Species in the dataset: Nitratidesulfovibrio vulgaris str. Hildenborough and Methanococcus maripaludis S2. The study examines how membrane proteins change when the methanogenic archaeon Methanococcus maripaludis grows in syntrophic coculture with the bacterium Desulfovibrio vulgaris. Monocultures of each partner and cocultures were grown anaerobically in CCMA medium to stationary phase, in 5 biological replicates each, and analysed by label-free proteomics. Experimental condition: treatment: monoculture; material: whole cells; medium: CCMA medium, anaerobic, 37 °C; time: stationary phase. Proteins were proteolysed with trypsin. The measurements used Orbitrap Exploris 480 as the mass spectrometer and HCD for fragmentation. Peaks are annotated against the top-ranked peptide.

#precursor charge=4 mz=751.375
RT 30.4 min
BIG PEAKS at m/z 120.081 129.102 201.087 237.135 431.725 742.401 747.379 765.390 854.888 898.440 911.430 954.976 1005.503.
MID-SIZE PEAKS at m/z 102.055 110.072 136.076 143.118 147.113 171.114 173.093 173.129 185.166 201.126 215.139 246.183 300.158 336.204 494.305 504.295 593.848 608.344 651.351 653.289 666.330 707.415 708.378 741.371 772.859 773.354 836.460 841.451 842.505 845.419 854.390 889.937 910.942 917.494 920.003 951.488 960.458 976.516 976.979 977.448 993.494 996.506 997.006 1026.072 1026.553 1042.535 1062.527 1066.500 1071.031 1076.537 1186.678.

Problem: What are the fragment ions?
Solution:
765.390	b(8)+
1005.503	y(18)++
898.440	y(16)++
129.102	y(1)-H2O+
954.976	y(17)++
237.135	b(2)+
120.081	imm F
747.379	b(8)-H2O+
431.725	b(9)++
215.139	internal TL
336.204	b(3)+
147.113	y(1)+
608.344	y(5)+
997.006	y(18)-NH3++
707.415	y(6)+
1071.031	y(19)++
102.055	imm E
1066.500	y(9)+
1076.537	b(11)-H2O+
889.937	b(17)++
143.118	internal LG-CO
651.351	b(6)+
951.488	y(8)+
708.378	b(7)+
836.460	y(7)+
1062.527	y(19)-NH3++
993.494	b(10)+
246.183	y(2)+
110.072	imm H
504.295	b(5)-H2O+
996.506	y(18)-H2O++
171.114	internal LG
960.458	b(19)-NH3++
494.305	y(4)+

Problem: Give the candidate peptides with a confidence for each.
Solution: VHVSVEGGPMTLGRFPNGTDDEVNTFVK
Probability correct: 99%

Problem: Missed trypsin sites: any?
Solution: 1 found, after R14.

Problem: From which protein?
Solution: 2-dehydropantoate 2-reductase (MMP0672, Q6LZF7, Methanococcus maripaludis), residues 131 to 158.

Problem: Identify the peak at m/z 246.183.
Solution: m/z 246.183 is labelled y(2)+, which refers to the last 2 residues (VK), charge 1+.

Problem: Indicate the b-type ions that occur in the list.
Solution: b2, b3, b6, b7, b8, b9, b10 and b17.